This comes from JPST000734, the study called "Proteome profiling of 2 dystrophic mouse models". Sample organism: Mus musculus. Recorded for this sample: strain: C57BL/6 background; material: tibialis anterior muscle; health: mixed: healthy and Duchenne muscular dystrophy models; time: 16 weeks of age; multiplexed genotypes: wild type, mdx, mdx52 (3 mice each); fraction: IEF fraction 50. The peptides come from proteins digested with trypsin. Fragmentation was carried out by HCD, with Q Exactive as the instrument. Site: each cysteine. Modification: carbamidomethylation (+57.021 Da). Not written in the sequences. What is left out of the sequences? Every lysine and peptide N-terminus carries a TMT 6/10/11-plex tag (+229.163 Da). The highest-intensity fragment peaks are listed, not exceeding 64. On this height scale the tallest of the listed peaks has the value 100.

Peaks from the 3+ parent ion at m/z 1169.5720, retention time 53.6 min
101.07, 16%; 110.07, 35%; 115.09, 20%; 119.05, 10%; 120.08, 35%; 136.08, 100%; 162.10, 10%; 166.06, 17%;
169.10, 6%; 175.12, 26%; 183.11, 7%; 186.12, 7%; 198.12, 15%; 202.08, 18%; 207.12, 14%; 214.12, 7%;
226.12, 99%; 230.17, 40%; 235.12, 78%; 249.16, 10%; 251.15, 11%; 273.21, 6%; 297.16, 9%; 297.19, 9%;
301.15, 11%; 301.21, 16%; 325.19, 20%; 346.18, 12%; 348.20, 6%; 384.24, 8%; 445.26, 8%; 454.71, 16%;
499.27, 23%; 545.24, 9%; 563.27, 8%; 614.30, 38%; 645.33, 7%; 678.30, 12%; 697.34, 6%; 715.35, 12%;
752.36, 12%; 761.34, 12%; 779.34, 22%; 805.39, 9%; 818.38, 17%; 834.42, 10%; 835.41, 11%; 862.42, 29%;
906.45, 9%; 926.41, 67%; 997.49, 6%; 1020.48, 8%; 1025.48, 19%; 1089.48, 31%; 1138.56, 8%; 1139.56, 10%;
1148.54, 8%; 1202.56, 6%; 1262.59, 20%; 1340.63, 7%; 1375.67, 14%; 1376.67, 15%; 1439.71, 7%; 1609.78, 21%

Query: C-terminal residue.
Arginine, i.e. R.

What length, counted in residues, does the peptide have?
It has 28 residues.

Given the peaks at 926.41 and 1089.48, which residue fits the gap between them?
Subtraction gives 163.07, which matches the residue mass of tyrosine (Y) (163.06).

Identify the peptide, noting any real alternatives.
AM[+15.9949]DDTFYLSNVAPQVPHLNQNAW[+3.9949]NNLER 0.90

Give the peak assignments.
136.08 immonium Y, 226.12 int(PQ), 235.12 int(PH), 926.41 b6, 230.17 tag ion, 614.30 b4-64, 120.08 immonium F, 110.07 immonium H, 1089.48 b7, 862.42 b6-64, 175.12 y1, 499.27 b3-64, 779.34 b5, 1609.78 y13, 325.19 int(PQV), 1262.59 y10, 1025.48 b7-64, 202.08 int(SN), 818.38 y6-17, 301.21 b1, 101.07 immonium Q, 198.12 int(PQ-28), 1376.67 y11 iso1, 207.12 int(PH-28), 1375.67 y11, 678.30 b4, 761.34 b5-18, 715.35 b5-64, 835.41 y6, 251.15 int(HL), 301.15 int(SNV), 1139.56 b8-64 iso1, 906.45 y7, 805.39 y13(2+), 297.16 int(APQ), 563.27 b3, 1138.56 b8-64, 384.24 b2-64, 1148.54 y9, 1020.48 y8, 214.12 int(NV), 645.33 y5, 186.12 int(NV-28), 1202.56 b8, 169.10 int(AP), 348.20 int(PHL), 273.21 a1

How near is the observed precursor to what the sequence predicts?
With a calculated m/z of 1169.5702, the error comes to +1.5 ppm.

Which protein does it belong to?
Endonuclease G, mitochondrial (Endog, O08600), residues 151 to 178.